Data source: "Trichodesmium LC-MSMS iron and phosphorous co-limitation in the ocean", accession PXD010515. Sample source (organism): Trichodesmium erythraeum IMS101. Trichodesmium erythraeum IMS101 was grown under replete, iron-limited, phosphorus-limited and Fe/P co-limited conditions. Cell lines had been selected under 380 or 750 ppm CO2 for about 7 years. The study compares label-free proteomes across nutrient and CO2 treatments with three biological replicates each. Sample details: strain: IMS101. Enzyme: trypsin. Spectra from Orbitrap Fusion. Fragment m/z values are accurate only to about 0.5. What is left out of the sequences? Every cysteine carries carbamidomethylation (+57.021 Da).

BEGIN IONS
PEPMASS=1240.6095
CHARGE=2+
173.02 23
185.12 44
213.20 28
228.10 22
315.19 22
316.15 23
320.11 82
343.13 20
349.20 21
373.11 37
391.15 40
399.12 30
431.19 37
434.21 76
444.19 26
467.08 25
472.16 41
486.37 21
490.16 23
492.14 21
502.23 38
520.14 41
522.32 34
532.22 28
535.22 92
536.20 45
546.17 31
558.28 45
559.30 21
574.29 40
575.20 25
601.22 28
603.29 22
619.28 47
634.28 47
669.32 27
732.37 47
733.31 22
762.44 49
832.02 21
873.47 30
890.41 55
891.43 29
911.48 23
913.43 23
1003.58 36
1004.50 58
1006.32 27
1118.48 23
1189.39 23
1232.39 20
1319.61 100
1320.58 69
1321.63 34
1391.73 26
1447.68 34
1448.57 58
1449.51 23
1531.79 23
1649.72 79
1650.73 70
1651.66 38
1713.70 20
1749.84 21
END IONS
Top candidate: VIFGDAEVTTGASNDLQQVTGMAR (confident, 99%)
Mods: none
Calculated mass: 2479.2013 Da
Precursor error: +1.3 ppm
Share of listed intensity explained: 43%
Bond coverage: 14 of 23
Protein: ATP-dependent zinc metalloprotease FtsH (ftsH, Q10W04)
Protein's organism: Trichodesmium erythraeum
Precursor neutral mass: 2479.204 Da
Assignments:
185.12,a2
213.20,b2
228.10,y2-H2O
343.13,b3-NH3
399.12,b4-H2O
434.21,y4
532.22,b5
535.22,y5
603.29,b6
634.28,y6
732.37,b7
733.31,b7+i
762.44,y7
890.41,y8
891.43,y8+i
1003.58,y9
1118.48,y10
1319.61,y12
1320.58,y12+i
1447.68,y14
1649.72,y16
1650.73,y16+i